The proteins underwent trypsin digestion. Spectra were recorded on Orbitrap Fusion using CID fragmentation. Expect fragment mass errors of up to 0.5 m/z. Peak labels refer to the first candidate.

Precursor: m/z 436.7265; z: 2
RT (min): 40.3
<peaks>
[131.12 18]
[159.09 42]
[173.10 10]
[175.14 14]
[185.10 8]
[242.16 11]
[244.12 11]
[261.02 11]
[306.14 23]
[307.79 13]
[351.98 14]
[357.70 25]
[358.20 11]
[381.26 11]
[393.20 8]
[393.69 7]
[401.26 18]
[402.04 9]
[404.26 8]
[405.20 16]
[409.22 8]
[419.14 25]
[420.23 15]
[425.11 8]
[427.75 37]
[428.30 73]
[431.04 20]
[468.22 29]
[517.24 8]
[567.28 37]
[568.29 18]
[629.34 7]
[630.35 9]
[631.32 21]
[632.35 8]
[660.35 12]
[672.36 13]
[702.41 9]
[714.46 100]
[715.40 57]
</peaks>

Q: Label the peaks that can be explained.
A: 714.46 is y6 | 715.40 is y6 13C | 159.09 is b2 | 567.28 is y5 | 427.75 is precursor-H2O++ | 468.22 is y4 | 357.70 is y6++ | 306.14 is b3 | 131.12 is a2 | 568.29 is y5 13C | 405.20 is b4 | 381.26 is y3 | 393.20 is y7++

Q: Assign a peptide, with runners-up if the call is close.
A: SAFVSYAK 0.99

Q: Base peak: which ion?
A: The m/z 714.46 peak is y6, meaning the last 6 residues (FVSYAK), charge 1+.